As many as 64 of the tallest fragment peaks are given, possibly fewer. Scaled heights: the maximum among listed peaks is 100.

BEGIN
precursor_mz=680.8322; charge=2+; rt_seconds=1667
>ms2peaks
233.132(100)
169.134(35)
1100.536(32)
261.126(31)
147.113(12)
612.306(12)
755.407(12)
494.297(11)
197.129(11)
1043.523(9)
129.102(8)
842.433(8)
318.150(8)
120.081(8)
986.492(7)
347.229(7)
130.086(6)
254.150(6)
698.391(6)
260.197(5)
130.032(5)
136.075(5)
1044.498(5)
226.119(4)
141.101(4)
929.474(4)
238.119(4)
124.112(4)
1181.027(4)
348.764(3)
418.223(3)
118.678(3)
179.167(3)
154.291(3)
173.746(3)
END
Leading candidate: M[+15.9949]LGGGSSGGFFSLK
P(correct): 99%
Molecular formula: C60H93N15O19S
Precursor mass error: +0.4 ppm
Backbone bonds with an ion: 11 of 13
Protein match: Uncharacterized protein (H312_02039, A0A059EWU5)
Protein positions: 114-127
Organism: Anncaliia algerae
Observed mass: 1359.650 Da
Peak assignments: 233.132 is a2, 1100.536 is y12, 261.126 is b2, 147.113 is y1, 755.407 is y7, 494.297 is y4, 197.129 is b2-CH4SO, 1043.523 is y11, 129.102 is y1-H2O, 842.433 is y8, 318.150 is b3, 120.081 is immonium F, 986.492 is y10, 347.229 is y3, 130.086 is y1-NH3, 254.150 is b3-CH4SO, 698.391 is y6, 260.197 is y2, 929.474 is y9

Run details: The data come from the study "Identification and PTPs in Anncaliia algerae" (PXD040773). Organism(s): Anncaliia algerae. Sample details: material: purified polar tubes from germinated spores; extract: sequential extract: 2.5% SDS, then 2.5% SDS with 100 mM DTT. The peptides come from proteins digested with trypsin. Acquisition: HCD on Q Exactive HF.